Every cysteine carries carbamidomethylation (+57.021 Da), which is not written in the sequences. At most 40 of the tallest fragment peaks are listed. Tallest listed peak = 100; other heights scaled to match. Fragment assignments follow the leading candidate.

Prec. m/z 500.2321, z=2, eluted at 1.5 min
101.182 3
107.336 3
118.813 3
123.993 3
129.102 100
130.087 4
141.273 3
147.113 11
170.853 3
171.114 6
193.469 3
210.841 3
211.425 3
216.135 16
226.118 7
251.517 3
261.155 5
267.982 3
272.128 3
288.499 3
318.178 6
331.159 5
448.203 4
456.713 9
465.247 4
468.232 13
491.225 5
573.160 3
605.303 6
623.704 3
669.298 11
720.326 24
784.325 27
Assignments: {"y1": 147.113, "y2": 261.155, "y3": 318.178, "y4": 465.247, "y6": 669.298, "y7": 784.325, "y8 2+": 456.713, "b2": 216.135, "b3": 331.159, "y1-H2O": 129.102, "y1-NH3": 130.087, "y6-CH4SO": 605.303, "y7-CH4SO": 720.326, "y8-NH3 2+": 448.203, "precursor-CH4SO 2+": 468.232, "precursor-H2O 2+": 491.225}
Putative peptide: SKDGM(ox)FGNK
P(correct): 0.99
Modified residues: oxidation on M5
Precursor error: +0.5 ppm
Bonds covered: 7 of 8
Neutral mass: 998.450 Da
Order not shown by the fragments: G4-M5

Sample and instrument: Species sampled: Marchantia polymorpha. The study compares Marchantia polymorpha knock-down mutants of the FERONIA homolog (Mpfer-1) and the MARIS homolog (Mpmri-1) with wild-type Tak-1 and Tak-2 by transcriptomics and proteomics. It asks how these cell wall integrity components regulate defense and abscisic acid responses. The sample: run type: fraction series; material: thallus with rhizoids; pooled conditions: Tak-1, Tak-2, Mpfer-1, Mpmri-1; extract: strong cation exchange fractionation; fraction: SCX fraction 8. Digestion of the proteins employed trypsin. Acquisition: HCD on Q Exactive Plus.